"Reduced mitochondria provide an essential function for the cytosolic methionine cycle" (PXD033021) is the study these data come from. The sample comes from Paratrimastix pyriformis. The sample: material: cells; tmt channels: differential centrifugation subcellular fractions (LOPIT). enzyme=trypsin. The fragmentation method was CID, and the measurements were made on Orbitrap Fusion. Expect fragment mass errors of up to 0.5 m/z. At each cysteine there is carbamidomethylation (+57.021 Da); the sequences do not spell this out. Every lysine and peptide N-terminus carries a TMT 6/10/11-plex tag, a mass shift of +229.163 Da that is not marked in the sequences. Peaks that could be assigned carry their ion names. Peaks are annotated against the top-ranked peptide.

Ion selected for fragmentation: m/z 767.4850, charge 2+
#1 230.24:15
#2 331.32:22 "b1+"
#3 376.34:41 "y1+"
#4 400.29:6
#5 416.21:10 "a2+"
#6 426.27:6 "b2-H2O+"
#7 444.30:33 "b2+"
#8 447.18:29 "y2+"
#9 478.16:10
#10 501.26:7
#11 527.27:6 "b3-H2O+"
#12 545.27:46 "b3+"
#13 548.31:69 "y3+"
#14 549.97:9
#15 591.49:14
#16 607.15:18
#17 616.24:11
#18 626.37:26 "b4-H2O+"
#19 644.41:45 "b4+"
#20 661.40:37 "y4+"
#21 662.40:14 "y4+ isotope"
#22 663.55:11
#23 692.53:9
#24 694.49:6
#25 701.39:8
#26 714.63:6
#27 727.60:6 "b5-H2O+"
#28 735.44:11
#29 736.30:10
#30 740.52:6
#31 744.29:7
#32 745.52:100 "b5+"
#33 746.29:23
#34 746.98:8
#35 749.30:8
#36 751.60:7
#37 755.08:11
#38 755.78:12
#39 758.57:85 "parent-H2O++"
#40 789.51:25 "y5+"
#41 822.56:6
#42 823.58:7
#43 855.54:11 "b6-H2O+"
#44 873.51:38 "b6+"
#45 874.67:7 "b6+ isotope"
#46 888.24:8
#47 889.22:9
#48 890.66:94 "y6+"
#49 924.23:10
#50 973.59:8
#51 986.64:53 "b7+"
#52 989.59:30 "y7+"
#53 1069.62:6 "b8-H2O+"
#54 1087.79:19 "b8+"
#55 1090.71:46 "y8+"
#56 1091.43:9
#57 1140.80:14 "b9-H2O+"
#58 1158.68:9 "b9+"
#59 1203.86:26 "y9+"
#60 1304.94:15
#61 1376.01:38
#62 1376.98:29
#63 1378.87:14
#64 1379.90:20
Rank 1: TITVTQITAK - almost certain, 99%
Modifications: only the fixed ones
Theoretical neutral mass: 1532.9543 Da
Bonds covered: 9 of 9
Organism: Paratrimastix pyriformis
Residues whose order the peaks leave open: none